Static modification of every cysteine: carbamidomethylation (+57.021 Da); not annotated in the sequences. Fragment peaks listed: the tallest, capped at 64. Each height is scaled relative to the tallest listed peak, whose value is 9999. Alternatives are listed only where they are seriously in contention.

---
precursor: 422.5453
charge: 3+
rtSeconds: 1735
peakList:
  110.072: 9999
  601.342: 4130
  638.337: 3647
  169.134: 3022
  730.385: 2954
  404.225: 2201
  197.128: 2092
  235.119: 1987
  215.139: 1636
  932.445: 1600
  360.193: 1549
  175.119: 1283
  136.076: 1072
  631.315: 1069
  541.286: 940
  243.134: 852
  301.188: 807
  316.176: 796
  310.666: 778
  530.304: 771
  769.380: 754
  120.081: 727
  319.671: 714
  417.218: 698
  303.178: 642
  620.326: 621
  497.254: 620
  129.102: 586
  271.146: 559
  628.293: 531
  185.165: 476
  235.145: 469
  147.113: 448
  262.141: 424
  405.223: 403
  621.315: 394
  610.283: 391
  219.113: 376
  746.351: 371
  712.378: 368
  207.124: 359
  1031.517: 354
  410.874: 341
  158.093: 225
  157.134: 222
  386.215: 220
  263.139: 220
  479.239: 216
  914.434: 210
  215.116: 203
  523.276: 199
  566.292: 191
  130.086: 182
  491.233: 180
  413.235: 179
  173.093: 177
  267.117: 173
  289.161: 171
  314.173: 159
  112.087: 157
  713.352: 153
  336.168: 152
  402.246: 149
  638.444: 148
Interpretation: HPVYMPHTAGR (0.99)
Modified residues: none
Species: Solanum lycopersicum
Measured neutral mass: 1264.614 Da
Stretches of unproven order: H1-P2, A9-G10
Peak labels: 110.07 is imm H, 112.09 is imm R-NH3, 136.08 is imm Y, 158.09 is y(1)-NH3, 169.13 is internal PV-CO, 173.09 is internal TA, 175.12 is y(1), 197.13 is internal PV, 207.12 is a(2), 215.12 is y(2)-NH3, 235.12 is b(2), 235.15 is internal VY-CO, 262.14 is y(5)-H2O^2, 263.14 is internal VY, 271.15 is y(5)^2, 303.18 is y(3), 310.67 is y(6)-H2O^2, 316.18 is b(3)-H2O, 319.67 is y(6)^2, 336.17 is internal PHT, 360.19 is internal PVY, 386.22 is y(4)-H2O, 404.23 is y(4), 479.24 is b(4)-H2O, 491.23 is internal PVYM, 497.25 is b(4), 523.28 is y(5)-H2O, 541.29 is y(5), 610.28 is b(5)-H2O, 620.33 is y(6)-H2O, 621.32 is y(6)-NH3, 628.29 is b(5), 638.34 is y(6), 769.38 is y(7), 914.43 is y(8)-H2O, 932.45 is y(8), 1031.52 is y(9)

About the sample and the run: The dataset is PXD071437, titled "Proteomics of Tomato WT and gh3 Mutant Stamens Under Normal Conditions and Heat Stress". The material is from Solanum lycopersicum. Sample conditions: strain: Micro-Tom; material: stamens from 10 mm floral buds. enzyme=trypsin. Measured on Q Exactive.